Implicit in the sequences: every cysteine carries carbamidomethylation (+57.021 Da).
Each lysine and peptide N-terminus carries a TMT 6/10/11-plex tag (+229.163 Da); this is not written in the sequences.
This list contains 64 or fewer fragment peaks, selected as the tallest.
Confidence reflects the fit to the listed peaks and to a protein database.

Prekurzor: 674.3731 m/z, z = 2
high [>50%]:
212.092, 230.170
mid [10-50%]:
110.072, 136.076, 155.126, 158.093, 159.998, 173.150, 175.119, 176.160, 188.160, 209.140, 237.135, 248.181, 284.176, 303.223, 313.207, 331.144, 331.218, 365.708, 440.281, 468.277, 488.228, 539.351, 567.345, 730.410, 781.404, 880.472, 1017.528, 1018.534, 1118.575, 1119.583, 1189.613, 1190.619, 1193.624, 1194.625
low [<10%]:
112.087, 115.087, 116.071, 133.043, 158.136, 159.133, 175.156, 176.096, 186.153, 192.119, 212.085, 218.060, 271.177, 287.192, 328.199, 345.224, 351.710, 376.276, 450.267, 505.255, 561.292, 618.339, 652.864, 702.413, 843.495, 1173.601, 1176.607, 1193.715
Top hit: THVYICGLR [99%]
Monoisotopic mass: 1346.7332 Da | Precursor error: -1.1 ppm | Protein's organism: Synechococcus elongatus | Precursor neutral mass: 1346.732 Da | Residues whose order the peaks leave open: G7-L8
Assignments: {"imm H": 110.07, "imm R-NH3": 112.09, "imm C(cam)": 133.04, "imm Y": 136.08, "y1-NH3": 158.09, "y1": 175.12, "whole tag": 230.17, "y2-NH3": 271.18, "a1": 303.22, "y3-NH3": 328.20, "internal-ICG": 331.14, "b1": 331.22, "y3": 345.22, "b4²⁺": 365.71, "a2": 440.28, "b2-H2O": 450.27, "b2": 468.28, "y4-NH3": 488.23, "y4": 505.26, "a3": 539.35, "b3": 567.35, "y5": 618.34, "a4": 702.41, "b4": 730.41, "y6": 781.40, "b5": 843.50, "y7": 880.47, "y8": 1017.53, "y8 iso1": 1018.53}

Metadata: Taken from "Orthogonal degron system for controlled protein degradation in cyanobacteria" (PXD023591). The sample under study is from Synechococcus elongatus PCC 7942 = FACHB-805. The sample: strain: PCC 7942; method: TMT labelling, nanoLC-MS/MS Q Exactive HF-X, HCD DDA; mixed conditions: uninduced, 2 h induced, 4 h induced degron system (3 replicates each). Digest: trypsin.